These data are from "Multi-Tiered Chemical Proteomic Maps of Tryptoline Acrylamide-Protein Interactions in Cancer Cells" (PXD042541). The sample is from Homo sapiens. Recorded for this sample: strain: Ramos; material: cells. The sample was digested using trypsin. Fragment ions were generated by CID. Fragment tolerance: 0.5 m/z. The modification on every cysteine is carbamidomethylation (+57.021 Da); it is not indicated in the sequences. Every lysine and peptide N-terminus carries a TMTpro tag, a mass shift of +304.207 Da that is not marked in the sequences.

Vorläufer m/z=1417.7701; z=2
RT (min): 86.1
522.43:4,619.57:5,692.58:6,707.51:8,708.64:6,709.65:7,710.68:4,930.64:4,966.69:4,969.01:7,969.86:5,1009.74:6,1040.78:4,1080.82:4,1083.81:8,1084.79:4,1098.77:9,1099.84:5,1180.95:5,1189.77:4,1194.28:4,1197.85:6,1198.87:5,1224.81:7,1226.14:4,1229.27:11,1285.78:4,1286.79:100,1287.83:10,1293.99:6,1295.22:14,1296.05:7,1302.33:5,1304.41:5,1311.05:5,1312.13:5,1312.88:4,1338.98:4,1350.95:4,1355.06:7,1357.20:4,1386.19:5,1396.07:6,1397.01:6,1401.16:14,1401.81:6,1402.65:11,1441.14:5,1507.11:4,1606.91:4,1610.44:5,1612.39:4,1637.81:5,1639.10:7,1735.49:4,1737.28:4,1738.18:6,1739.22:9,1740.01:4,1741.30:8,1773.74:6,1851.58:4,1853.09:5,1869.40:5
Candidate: LGEHN(deam)IEVLEGNEQFINAAK (50%); or LGEHNIEVLEGNEQFINAAK selected as M+1 (5%)
The 1 Da shift has two readings: isotope or deamidation.
Neutral mass: 2833.526 Da
Annotated peaks (top candidate): y2+ = 522.43 | y4+ = 707.51 | b7-H2O+ = 1080.82 | b7+ = 1098.77 | b7+ isotope = 1099.84 | b8+ = 1197.85 | b8+ isotope = 1198.87 | y8+ = 1224.81 | b9-NH3+ = 1293.99 | y9+ = 1338.98 | b13+ = 1740.01